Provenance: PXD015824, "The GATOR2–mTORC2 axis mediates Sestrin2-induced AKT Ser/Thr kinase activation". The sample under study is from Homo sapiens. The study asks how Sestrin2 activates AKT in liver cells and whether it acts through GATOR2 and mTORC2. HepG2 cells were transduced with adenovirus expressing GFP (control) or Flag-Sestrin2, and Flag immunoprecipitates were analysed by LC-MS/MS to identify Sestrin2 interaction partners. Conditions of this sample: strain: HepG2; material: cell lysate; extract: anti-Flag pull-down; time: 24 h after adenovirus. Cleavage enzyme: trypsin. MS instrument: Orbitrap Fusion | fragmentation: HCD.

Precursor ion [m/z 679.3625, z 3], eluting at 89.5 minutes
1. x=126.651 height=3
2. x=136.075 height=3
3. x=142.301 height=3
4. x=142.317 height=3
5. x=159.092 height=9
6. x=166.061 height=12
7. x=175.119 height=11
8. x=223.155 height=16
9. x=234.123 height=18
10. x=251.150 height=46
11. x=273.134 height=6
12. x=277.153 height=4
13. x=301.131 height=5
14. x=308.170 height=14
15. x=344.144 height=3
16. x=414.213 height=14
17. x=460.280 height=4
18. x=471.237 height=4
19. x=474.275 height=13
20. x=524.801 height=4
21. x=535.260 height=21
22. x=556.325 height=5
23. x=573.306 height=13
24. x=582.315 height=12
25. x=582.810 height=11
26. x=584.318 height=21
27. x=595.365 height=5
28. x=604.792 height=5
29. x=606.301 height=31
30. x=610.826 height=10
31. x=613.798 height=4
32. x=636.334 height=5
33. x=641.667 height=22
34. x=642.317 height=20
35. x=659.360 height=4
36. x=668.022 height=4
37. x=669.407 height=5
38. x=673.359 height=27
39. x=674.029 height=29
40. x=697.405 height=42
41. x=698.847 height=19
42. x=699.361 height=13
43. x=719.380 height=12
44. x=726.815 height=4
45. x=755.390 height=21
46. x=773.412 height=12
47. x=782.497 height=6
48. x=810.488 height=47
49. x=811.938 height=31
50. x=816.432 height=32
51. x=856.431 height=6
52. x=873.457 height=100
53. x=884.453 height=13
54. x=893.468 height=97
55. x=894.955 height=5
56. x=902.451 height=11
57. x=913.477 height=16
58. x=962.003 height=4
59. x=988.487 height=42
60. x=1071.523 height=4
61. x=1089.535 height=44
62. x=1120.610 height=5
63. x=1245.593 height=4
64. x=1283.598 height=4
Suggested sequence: LHYLLLH(cam)TDGPLASSWR
Assignment confidence: doubtful
Other contenders: none found
Precursor neutral mass: 2035.066 Da
Annotation:
136.075,immonium Y
159.092,immonium W
175.119,y1+
223.155,a2+
251.150,b2+
273.134,HY-CO internal
277.153,YL internal
301.131,HY internal
308.170,LH(cam) internal
414.213,b3+
474.275,b7++
524.801,b8++
535.260,y4+
573.306,b9-H2O++
582.315,b9++
606.301,y5+
610.826,b10++
641.667,y16+++
642.317,y11++
659.360,b11++
673.359,precursor-H2O+++
698.847,y12++
719.380,y6+
755.390,y13++
811.938,y14++
816.432,y7+
856.431,y8-NH3+
873.457,y8+
884.453,y15-H2O++
893.468,y15++
962.003,y16++
988.487,y9+
1071.523,y10-H2O+
1089.535,y10+
1283.598,y11+